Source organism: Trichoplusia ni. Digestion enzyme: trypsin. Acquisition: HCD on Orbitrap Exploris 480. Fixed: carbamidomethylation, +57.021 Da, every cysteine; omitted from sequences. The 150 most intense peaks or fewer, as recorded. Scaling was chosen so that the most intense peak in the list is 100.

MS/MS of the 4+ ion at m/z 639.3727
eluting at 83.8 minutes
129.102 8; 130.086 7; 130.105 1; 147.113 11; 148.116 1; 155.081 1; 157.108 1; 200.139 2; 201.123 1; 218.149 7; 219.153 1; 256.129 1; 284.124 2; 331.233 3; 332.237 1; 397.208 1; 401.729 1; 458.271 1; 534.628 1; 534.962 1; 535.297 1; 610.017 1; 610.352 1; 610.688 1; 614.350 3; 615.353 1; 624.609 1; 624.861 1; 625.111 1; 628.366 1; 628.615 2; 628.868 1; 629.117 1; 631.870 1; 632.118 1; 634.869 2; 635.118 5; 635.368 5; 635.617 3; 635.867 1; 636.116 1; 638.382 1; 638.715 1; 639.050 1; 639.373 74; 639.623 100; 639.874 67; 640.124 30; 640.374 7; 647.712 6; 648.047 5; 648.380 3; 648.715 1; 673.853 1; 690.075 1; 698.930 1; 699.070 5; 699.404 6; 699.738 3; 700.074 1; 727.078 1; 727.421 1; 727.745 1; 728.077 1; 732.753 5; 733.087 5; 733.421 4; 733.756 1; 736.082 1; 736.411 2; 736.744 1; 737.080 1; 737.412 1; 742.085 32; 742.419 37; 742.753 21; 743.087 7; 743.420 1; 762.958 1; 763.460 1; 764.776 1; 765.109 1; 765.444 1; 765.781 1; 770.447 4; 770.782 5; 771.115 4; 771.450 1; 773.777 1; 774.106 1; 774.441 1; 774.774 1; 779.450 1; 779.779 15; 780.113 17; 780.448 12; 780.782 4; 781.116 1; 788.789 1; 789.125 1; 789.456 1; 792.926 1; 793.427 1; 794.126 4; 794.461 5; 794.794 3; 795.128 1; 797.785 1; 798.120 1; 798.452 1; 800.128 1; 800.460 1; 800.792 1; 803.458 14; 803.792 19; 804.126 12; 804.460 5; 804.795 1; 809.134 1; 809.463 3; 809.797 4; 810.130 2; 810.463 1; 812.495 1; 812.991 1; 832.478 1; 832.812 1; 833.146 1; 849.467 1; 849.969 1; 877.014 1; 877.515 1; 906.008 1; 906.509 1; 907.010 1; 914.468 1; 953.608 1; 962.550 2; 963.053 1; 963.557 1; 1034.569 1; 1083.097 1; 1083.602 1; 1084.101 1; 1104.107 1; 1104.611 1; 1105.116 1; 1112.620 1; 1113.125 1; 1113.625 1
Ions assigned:
147.113	y1
218.149	y2
331.233	y3
614.350	y6
953.608	y9
698.930	y13++
762.958	y14++
812.495	y15++
877.014	y16++
800.128	y22+++
458.271	b4
401.729	b7++
673.853	b12++
534.628	b14+++
610.017	b16+++
647.712	b17+++
699.070	b19+++
1112.620	b20++
742.085	b20+++
779.779	b21+++
803.458	b22+++
129.102	y1-H2O
130.086	y1-NH3
200.139	y2-H2O
201.123	y2-NH3
914.468	b8-NH3
792.926	b14-NH3++
849.467	b15-NH3++
906.008	b16-NH3++
962.550	b17-NH3++
1104.107	b20-NH3++
634.869	parent-H2O++++
635.118	parent-NH3++++
639.373	parent++++
155.081	internal PG
284.124	internal PGE
397.208	internal LPGE
130.105	y1-H2O iso1
148.116	y1 iso1
219.153	y2 iso1
332.237	y3 iso1
534.962	b14+++ iso1
535.297	b14+++ iso2
610.352	b16+++ iso1
610.688	b16+++ iso2
615.353	y6 iso1
635.368	parent-NH3++++ iso1
635.617	parent-NH3++++ iso2
635.867	parent-NH3++++ iso3
639.623	parent++++ iso1
639.874	parent++++ iso2
640.124	parent++++ iso3
648.047	b17+++ iso1
648.380	b17+++ iso2
648.715	b17+++ iso3
699.404	b19+++ iso1
699.738	b19+++ iso2
700.074	b19+++ iso3
742.419	b20+++ iso1
742.753	b20+++ iso2
743.087	b20+++ iso3
763.460	y14++ iso1
780.113	b21+++ iso1
780.448	b21+++ iso2
780.782	b21+++ iso3
793.427	b14-NH3++ iso1
800.460	y22+++ iso1
800.792	y22+++ iso2
803.792	b22+++ iso1
804.126	b22+++ iso2
804.460	b22+++ iso3
812.991	y15++ iso1
849.969	b15-NH3++ iso1
877.515	y16++ iso1
906.509	b16-NH3++ iso1
907.010	b16-NH3++ iso2
963.053	b17-NH3++ iso1
963.557	b17-NH3++ iso2
1104.611	b20-NH3++ iso1
1105.116	b20-NH3++ iso2
1113.125	b20++ iso1
1113.625	b20++ iso2
Leading candidate: RSTITSREVQTSVRLLLPGELAK
Probability: 99%
Molecular formula: C110H196N34O35 | Precursor mass error: +0.6 ppm | Intensity explained: 85% | Protein's organism: Trichoplusia ni | Measured neutral mass: 2553.462 Da